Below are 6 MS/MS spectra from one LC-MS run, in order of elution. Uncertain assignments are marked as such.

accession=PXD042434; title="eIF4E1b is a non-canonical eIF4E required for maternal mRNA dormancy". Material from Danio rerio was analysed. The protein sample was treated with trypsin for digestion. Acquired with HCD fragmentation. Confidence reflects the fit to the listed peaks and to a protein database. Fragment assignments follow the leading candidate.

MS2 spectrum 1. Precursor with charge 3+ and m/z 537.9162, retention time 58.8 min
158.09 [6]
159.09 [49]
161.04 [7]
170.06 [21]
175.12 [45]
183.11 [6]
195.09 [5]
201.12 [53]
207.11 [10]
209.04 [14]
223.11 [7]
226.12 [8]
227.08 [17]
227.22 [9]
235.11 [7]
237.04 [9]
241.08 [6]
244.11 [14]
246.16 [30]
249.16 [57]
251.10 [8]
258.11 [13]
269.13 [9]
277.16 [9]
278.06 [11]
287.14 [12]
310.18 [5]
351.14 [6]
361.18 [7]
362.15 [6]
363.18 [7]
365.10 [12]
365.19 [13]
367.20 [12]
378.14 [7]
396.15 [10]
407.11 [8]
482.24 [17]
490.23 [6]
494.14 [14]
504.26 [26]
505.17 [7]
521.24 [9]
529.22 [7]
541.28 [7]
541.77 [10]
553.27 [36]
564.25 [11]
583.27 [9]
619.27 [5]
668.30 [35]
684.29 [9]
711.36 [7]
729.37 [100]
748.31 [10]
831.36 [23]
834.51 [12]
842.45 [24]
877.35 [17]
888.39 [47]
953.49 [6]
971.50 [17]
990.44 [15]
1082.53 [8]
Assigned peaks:
ion	m/z
y6	729.37
a2	249.16
y11^2	668.30
y4	504.26
y7	842.45
y8	971.50
internal-SC[+45.9877]QE	494.14
y6^2	365.19
y3	367.20
internal-SC[+45.9877]Q	365.10
y9-NH3^2	541.77
b2	277.16
internal-PQHGY	583.27
internal-C[+45.9877]QE	407.11
y9-NH3	1082.53
internal-PQH	363.18
y9-H2O^2	541.28
y8-H2O	953.49
y2	310.18
Peptide call: LYSC[+45.9877]QELPQHGYK
How sure: 0.40
Observed mass: 1610.727 Da

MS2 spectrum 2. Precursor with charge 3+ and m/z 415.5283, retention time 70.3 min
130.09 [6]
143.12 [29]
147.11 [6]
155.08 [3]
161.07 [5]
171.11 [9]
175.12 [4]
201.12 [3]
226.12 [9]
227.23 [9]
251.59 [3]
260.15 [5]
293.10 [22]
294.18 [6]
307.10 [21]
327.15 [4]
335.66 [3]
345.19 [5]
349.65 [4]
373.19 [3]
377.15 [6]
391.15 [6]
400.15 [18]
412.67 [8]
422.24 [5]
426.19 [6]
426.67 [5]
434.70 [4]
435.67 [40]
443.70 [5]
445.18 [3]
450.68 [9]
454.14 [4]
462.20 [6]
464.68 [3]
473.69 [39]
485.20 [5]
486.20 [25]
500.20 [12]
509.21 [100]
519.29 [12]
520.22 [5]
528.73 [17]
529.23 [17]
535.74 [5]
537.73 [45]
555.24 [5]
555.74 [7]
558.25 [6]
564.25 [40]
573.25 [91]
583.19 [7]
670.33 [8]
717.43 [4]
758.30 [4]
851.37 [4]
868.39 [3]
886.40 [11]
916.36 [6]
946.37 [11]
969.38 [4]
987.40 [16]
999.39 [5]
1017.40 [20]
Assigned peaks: no ion series assigned
Peptide call: no peptide assigned
Observed mass: 1243.563 Da

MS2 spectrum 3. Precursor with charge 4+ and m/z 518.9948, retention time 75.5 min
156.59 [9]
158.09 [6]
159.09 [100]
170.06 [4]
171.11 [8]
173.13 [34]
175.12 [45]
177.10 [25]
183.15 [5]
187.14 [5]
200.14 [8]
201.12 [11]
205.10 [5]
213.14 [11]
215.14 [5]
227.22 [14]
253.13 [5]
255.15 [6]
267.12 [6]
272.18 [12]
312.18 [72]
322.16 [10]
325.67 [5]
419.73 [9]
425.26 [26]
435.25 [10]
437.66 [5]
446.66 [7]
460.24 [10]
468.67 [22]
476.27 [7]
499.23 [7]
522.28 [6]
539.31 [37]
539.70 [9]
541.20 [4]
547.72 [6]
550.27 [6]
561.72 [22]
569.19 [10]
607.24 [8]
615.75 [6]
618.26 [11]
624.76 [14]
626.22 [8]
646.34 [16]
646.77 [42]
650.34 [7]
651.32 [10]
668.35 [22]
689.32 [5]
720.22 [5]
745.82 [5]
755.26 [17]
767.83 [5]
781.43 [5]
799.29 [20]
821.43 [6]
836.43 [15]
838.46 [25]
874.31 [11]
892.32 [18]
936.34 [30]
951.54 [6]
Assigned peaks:
ion	m/z
W immonium	159.09
y2	312.18
y1	175.12
b12^2	646.77
y4	539.31
b9	936.34
y3	425.26
a2	177.10
y7	838.46
b10^2	561.72
y5	668.35
b9^2	468.67
b8	799.29
y3^2	213.14
b11^2	618.26
y5-NH3	651.32
y2^2	156.59
y7^2	419.73
internal-LG	171.11
y8^2	476.27
y5-H2O	650.34
y4-NH3	522.28
y7-NH3	821.43
y1-NH3	158.09
y8	951.54
b2	205.10
b14^2	767.83
y5-H2O^2	325.67
y6	781.43
Peptide call: GFGTPEGEHWLGLENIHR + an aluminium ion in place of three protons (+23.958 Da) (site open)
How sure: 0.90
Protein: Microfibril-associated glycoprotein 4-like (LOC100334800, A0A2R8PYX8)
Observed mass: 2071.950 Da

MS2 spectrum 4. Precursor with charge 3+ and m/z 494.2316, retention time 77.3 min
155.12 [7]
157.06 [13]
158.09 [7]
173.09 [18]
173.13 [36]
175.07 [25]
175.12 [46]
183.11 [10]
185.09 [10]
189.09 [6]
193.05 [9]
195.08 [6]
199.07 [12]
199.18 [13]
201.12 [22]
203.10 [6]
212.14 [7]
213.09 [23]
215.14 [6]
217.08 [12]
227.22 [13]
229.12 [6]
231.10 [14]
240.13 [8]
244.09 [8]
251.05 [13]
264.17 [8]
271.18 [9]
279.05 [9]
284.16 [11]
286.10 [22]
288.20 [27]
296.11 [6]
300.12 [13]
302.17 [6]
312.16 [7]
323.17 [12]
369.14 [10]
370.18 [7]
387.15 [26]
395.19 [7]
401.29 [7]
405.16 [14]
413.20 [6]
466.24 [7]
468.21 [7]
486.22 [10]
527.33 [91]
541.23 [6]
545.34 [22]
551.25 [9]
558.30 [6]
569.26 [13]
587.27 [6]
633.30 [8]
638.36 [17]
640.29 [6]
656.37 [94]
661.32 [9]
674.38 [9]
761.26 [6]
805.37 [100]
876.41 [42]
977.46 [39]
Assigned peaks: no ion series assigned
Peptide call: no confident match
Observed mass: 1479.673 Da

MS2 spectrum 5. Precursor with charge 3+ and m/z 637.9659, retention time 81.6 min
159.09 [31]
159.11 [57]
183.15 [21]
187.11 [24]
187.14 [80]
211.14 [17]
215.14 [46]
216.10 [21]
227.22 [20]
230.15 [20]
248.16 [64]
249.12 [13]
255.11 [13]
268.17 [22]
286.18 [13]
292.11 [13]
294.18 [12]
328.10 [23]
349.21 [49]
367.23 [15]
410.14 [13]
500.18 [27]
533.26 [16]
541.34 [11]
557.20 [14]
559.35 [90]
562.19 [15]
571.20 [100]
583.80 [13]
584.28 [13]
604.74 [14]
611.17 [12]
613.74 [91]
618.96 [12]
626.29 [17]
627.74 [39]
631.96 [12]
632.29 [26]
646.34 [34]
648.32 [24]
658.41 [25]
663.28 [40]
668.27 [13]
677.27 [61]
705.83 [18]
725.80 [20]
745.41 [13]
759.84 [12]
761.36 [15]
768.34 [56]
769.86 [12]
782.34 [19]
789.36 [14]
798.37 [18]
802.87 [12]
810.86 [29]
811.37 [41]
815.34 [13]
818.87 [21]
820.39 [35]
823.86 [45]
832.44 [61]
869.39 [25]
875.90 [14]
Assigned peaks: no ion series assigned
Peptide call: none found
Observed mass: 1910.876 Da

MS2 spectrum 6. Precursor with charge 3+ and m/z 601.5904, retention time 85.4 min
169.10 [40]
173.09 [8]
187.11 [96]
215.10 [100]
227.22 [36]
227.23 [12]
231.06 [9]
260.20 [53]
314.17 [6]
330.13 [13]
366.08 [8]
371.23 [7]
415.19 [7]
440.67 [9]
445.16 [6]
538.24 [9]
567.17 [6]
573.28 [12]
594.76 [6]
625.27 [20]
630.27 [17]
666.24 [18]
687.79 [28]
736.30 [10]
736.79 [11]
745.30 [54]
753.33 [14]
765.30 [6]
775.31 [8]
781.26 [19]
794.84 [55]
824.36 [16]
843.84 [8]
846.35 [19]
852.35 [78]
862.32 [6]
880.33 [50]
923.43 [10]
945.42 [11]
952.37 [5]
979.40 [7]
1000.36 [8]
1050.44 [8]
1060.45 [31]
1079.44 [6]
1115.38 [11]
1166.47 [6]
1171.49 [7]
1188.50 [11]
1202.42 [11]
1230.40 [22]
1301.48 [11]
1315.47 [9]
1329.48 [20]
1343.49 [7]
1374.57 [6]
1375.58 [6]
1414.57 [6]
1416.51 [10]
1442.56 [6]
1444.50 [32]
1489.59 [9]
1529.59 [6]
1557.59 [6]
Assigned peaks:
ion	m/z
b2	215.10
a2	187.11
y15^2	852.35
y14^2	794.84
y13^2	745.30
y2	260.20
b8	880.33
y9	1060.45
y12^2	687.79
y5	625.27
y11^2	630.27
y7	824.36
y6	753.33
internal-DVD	330.13
y13-NH3^2	736.79
y10	1188.50
y8	923.43
y6-NH3	736.30
y13	1489.59
y4	538.24
internal-DD	231.06
internal-SC[+45.9877]E	366.08
b10	1050.44
y15-NH3^2	843.84
y3-H2O	371.23
b9	979.40
y10-NH3	1171.49
internal-DVDD	445.16
b8-H2O	862.32
y10^2	594.76
b3	314.17
y12+i	1375.58
y12	1374.57
Peptide call: VDVDDAQDVAQSC(+45.99)EIK with a sodium ion in place of a proton (+21.982 Da); the site is not settled
How sure: 0.40
Observed mass: 1801.749 Da